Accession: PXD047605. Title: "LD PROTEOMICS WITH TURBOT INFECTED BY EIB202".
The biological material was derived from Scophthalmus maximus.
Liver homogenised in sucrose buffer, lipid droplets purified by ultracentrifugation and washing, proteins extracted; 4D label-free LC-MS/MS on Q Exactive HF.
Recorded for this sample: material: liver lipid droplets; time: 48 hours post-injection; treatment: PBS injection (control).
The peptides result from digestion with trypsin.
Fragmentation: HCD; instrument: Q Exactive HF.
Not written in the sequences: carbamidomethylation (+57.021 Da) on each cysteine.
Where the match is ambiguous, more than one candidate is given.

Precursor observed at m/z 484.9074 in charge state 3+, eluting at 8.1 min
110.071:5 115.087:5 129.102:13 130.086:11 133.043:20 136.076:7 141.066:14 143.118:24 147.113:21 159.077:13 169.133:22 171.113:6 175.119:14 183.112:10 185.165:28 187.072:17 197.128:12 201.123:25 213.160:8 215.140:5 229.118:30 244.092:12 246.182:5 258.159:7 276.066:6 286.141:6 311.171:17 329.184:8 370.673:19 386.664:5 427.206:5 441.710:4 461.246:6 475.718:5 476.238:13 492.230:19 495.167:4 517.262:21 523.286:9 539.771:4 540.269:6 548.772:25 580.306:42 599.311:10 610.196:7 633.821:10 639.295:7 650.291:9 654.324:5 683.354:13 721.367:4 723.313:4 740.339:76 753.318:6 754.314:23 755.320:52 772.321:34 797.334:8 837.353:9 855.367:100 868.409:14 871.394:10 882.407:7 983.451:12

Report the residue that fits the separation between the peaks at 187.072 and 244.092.
Spacing 57.020 -> glycine (G), residue mass 57.021.

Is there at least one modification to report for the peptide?
No, nothing to report.

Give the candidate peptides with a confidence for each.
ADGLLTNNHPASDK
Probability: 99%
Lower-ranked matches: none in contention

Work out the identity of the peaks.
immonium H at 110.071; y(1)-H2O at 129.102; y(1)-NH3 at 130.086; y(1) at 147.113; a(2) at 159.077; b(2) at 187.072; b(3) at 244.092; y(8)^2 at 441.710; y(9)^2 at 492.230; y(5) at 517.262; y(10)-H2O^2 at 539.771; y(10)^2 at 548.772; y(12)^2 at 633.821; y(6) at 654.324; y(8) at 882.407; y(9) at 983.451
Probable second peptide in the scan: IDCGGGYVK (2+), giving b(2) at 229.118; y(2) at 246.182; y(5) at 523.286; y(6) at 580.306; y(7) at 740.339; y(8) at 855.367